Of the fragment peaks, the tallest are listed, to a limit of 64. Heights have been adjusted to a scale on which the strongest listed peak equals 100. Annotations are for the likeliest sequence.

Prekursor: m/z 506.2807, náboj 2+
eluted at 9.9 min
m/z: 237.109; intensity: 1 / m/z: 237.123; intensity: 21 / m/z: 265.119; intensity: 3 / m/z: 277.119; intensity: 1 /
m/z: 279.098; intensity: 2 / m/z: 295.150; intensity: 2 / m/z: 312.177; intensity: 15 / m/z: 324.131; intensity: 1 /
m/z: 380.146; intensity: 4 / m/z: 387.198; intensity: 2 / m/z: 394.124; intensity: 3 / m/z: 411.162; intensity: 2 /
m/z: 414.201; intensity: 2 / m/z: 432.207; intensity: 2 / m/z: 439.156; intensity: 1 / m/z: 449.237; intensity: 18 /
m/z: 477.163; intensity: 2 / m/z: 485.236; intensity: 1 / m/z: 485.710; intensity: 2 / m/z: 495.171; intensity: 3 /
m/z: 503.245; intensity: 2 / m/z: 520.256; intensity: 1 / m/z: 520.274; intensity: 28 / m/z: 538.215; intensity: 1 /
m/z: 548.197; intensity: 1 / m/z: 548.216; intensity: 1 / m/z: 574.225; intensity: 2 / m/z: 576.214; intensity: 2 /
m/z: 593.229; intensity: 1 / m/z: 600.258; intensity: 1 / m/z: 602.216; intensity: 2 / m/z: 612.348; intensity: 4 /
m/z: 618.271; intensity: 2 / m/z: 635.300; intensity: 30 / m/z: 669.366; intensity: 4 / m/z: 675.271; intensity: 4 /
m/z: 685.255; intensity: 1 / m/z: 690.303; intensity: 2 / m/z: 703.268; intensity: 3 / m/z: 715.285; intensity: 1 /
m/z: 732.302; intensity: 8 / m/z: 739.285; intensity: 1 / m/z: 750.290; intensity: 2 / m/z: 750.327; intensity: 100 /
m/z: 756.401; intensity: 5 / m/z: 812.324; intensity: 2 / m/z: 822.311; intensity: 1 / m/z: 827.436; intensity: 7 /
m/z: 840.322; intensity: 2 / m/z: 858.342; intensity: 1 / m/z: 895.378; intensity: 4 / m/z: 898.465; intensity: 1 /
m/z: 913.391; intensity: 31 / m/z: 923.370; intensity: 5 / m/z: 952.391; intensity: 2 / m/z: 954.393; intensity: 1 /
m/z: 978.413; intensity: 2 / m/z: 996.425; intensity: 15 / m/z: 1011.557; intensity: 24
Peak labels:
- y3 +PDR, 387.198
- y5 +PK, 612.348
- y6 +G, 669.366
- y7 +S, 756.401
- y8 +A, 827.436
- y9 +A, 898.465
- p, 1011.557
Call: LAASGPKPDR
Certainty: 0.90
Modifications: none
Theoretical neutral mass: 1010.5509 Da
Error: -4.0 ppm
Intensity explained: 12%
Protein: M28-family zinc peptidase (CCNA_03205, A0A0H3CE84)
Protein's organism: Caulobacter vibrioides
Observed mass: 1010.547 Da

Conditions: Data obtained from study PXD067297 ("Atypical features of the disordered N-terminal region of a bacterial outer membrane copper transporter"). Organism: Caulobacter vibrioides NA1000. The protease used was trypsin. Analysis was carried out on timsTOF Pro.